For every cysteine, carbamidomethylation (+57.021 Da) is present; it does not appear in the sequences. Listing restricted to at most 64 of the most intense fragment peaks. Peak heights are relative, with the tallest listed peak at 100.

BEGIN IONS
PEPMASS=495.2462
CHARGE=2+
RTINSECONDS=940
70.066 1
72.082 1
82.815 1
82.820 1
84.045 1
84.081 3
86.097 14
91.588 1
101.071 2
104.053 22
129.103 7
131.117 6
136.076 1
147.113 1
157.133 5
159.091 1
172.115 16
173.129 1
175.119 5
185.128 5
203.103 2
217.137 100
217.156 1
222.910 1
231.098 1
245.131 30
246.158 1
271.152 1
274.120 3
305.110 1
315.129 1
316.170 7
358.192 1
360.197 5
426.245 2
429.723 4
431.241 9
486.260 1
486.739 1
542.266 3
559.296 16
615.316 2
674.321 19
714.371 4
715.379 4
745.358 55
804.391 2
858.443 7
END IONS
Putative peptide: MLADQANAR (99%)
Theoretical neutral mass: 988.4760 Da; Mass error: +1.9 ppm; Matched intensity: 82%; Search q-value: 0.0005; Source protein: Ribosomal protein L19 (PSYICH_LOCUS12467, A0A9P0GKA8); Species: Psylliodes chrysocephalus; Order not shown by the fragments: none
Matched peaks: 175.119 is y1+, 246.158 is y2+, 360.197 is y3+, 431.241 is y4+, 559.296 is y5+, 674.321 is y6+, 745.358 is y7+, 858.443 is y8+, 429.723 is y8++, 245.131 is b2+, 316.170 is b3+, 542.266 is y5-NH3+, 217.137 is a2+, 486.739 is precursor-NH3++, 157.133 is internal LA-CO, 185.128 is internal LA, 315.129 is internal ADQ, 84.045 is immonium Q-NH3, 86.097 is immonium L/I, 101.071 is immonium Q, 104.053 is immonium M

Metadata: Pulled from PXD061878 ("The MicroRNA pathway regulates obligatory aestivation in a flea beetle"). The biological source of the sample is Psylliodes chrysocephalus. Sample conditions: material: whole body, adult females (pool of 4). Digestion enzyme: trypsin. Acquired on Q Exactive with HCD.